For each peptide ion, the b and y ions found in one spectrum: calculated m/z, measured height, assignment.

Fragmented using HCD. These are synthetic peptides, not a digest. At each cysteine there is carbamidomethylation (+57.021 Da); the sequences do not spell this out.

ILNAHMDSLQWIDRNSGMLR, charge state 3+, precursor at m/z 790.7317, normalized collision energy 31
175.119 29 y1
227.175 29 b2
341.218 29 b3
412.255 4 b4
417.224 29 y7 2+
531.280 6 y9 2+
549.314 10 b5
624.319 4 y10 2+
677.340 20 y6
680.355 10 b6
688.349 8 y11 2+
744.891 8 y12 2+
788.407 51 y13 2+
795.382 6 b7
833.441 12 y7
845.920 61 y14 2+
847.428 6 b14 2+
904.449 4 b15 2+
911.440 100 y15 2+
979.970 82 y16 2+
1015.488 31 y17 2+
1041.996 4 b18 2+
1072.510 53 y18 2+
1123.556 6 b10

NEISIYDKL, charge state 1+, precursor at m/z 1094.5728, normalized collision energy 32
244.093 100 b2
260.197 37 y2
357.177 71 b3
375.224 13 y3
444.209 55 b4
538.287 60 y4
651.371 17 y5
738.403 33 y6
851.487 16 y7

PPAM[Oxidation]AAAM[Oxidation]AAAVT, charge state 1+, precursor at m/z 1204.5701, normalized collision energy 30
266.150 29 b3
413.185 54 b4
484.222 57 b5
555.260 88 b6
626.297 100 b7
773.332 42 b8
844.369 45 b9
915.406 51 b10
986.443 71 b11
1085.512 78 b12
1107.517 6 y12

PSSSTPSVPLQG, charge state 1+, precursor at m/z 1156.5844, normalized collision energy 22
414.235 13 y4
460.204 5 b5
513.303 2 y5
644.289 2 b7
697.388 33 y7
743.357 100 b8
798.436 4 y8
840.410 2 b9
953.494 7 b10
972.500 2 y10
1081.552 14 b11

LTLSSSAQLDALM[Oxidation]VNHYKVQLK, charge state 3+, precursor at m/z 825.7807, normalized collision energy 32
147.113 16 y1
215.139 100 b2
244.166 18 y4 2+
260.197 18 y2
388.255 26 y3
487.324 16 y4
615.419 22 y5
730.408 21 y12 2+
778.482 25 y6
787.922 27 y13 2+
844.464 22 y14 2+
908.493 17 y15 2+
944.011 27 y16 2+
1029.584 21 y8
1031.043 39 y18 2+
1074.560 49 y19 2+
1131.102 26 y20 2+
1275.688 16 y10

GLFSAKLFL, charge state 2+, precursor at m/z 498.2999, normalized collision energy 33
132.102 63 y1
171.113 70 b2
279.170 37 y2
296.197 2 y5 2+
318.181 16 b3
392.254 6 y3
405.213 7 b4
413.247 12 y7 2+
432.753 2 b8 2+
476.250 9 b5
520.349 45 y4
591.386 64 y5
604.345 7 b6
678.419 100 y6
717.429 43 b7
825.487 39 y7
864.498 14 b8

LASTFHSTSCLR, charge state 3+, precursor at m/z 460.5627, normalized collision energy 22
185.128 15 b2
430.706 4 y7 2+
504.240 4 y8 2+
535.266 1 y4
554.764 4 y9 2+
598.280 100 y10 2+
633.798 53 y11 2+
636.313 2 y5
723.345 5 y6
860.404 1 y7

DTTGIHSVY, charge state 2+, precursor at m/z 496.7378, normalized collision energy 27
182.081 100 y1
217.082 61 b2
281.150 7 y2
368.182 3 y3
388.701 20 y7 2+
439.224 4 y8 2+
488.235 10 b5
505.241 22 y4
618.325 8 y5
625.294 10 b6
675.346 38 y6
712.326 22 b7
776.394 98 y7
811.394 29 b8

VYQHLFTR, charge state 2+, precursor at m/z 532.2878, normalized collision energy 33
175.119 54 y1
263.139 14 b2
276.167 10 y2
337.193 41 y5 2+
391.198 7 b3
401.222 6 y6 2+
423.235 34 y3
482.754 34 y7 2+
528.257 9 b4
536.319 57 y4
641.341 6 b5
673.378 100 y5
788.409 3 b6
801.437 73 y6
964.500 18 y7